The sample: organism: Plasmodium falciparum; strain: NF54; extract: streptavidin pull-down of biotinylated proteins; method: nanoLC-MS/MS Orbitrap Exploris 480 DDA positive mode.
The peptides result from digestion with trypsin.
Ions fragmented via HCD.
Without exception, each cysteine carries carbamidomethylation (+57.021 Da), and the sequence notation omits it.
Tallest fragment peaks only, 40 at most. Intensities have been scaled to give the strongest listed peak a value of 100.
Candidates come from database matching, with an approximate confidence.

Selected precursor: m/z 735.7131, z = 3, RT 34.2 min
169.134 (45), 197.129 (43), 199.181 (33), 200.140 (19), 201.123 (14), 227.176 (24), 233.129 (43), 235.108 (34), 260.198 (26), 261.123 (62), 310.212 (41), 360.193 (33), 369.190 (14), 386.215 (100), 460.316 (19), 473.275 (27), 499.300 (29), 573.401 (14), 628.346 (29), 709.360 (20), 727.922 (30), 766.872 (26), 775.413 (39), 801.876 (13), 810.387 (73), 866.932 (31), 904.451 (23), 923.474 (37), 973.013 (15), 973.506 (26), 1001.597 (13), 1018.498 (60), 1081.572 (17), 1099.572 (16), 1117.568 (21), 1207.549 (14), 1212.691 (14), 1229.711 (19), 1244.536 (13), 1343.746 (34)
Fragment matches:
169.13,int(PV-CO)
197.13,int(PV)
199.18,int(LL-CO)
201.12,int(LS)
227.18,int(LL)
233.13,a2
261.12,b2
310.21,int(PVL)
360.19,b3
369.19,y4-NH3
386.22,y4
473.28,b4
499.30,y5
628.35,y6
709.36,y13^2
766.87,y14^2
775.41,y7
801.88,y15-NH3^2
810.39,y15^2
866.93,y16^2
904.45,y8
923.47,y17^2
973.01,y18^2
1018.50,y9
1117.57,y10
Sequences that fit:
#1 YPVLLSN[Deamidated]GDKVNEFEIPGGR	firm, 99%
Modified residues: deamidation on N7
Formula: C99H153N25O32
Calculated mass: 2204.1113 Da
Error: +2.8 ppm
Share of listed intensity explained: 74%
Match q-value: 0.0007
Residues the ladder does not order: Y1-P2, G8-K10, P17-R20